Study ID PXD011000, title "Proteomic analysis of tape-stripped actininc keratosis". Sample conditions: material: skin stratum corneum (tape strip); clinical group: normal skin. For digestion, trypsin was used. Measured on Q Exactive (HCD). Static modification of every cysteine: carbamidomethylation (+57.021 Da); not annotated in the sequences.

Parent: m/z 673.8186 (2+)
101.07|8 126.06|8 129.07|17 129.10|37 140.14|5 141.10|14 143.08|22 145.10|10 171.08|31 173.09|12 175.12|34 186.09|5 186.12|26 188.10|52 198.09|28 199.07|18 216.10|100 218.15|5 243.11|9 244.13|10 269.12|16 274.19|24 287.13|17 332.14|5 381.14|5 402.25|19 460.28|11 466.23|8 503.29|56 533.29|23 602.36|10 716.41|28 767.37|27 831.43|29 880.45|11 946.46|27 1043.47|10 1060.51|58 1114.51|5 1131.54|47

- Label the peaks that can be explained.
  101.07 [imm. Q], 145.10 [internal TA-CO], 173.09 [internal TA], 175.12 [y1], 186.09 [internal AN], 188.10 [a2], 198.09 [b2-H2O], 199.07 [b2-NH3], 216.10 [b2], 269.12 [b3-H2O], 274.19 [y2], 287.13 [b3], 402.25 [y3], 503.29 [y4], 602.36 [y5], 716.41 [y6], 831.43 [y7], 946.46 [y8], 1043.47 [y9-NH3], 1060.51 [y9], 1114.51 [y10-NH3], 1131.54 [y10]

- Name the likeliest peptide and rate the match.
  NTANDDNVTQVR - almost certain

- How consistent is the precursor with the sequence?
  The calculated value is m/z 673.8184, and the resulting error is +0.3 ppm.

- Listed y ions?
  y1, y2, y3, y4, y5, y6, y7, y8, y9 and y10.

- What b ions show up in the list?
  b2 and b3.